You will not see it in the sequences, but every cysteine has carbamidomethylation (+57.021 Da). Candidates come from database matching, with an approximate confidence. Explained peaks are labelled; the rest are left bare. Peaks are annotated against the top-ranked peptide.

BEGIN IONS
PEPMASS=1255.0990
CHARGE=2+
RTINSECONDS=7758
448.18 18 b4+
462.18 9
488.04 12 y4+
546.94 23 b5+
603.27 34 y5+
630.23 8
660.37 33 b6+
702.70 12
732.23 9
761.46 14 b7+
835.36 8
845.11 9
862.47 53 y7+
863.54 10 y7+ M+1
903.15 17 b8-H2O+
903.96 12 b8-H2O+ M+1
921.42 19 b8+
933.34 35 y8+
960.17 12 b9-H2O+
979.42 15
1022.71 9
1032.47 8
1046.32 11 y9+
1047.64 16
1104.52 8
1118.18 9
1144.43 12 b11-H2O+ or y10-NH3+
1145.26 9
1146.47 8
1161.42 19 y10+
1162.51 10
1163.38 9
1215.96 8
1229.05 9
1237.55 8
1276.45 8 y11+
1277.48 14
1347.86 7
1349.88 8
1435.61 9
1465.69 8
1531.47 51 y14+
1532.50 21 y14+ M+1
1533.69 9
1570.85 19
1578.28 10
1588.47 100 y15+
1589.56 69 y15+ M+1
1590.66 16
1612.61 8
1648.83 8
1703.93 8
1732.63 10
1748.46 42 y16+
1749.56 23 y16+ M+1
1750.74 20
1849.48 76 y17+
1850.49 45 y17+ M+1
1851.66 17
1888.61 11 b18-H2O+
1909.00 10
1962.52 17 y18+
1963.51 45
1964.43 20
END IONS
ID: GYQVVLTCGPSADDLACVDEIAR (high)
Mods: only the fixed ones
Theoretical neutral mass: 2508.1625 Da
Mass error: +8.4 ppm
Matched intensity: 65%
Bond coverage: 13 of 22
Source protein: Lipopolysaccharide heptosyltransferase 3 (waaQ, P25742)
Taxon: Escherichia coli
Measured neutral mass: 2508.183 Da

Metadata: Organism of origin: Escherichia coli. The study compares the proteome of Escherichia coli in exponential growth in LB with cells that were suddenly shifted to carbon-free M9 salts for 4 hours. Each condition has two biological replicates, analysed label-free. Sample conditions: material: cells. The proteins had been digested by trypsin. Acquisition: CID on LTQ Orbitrap Elite. Expect fragment mass errors of up to 0.5 m/z.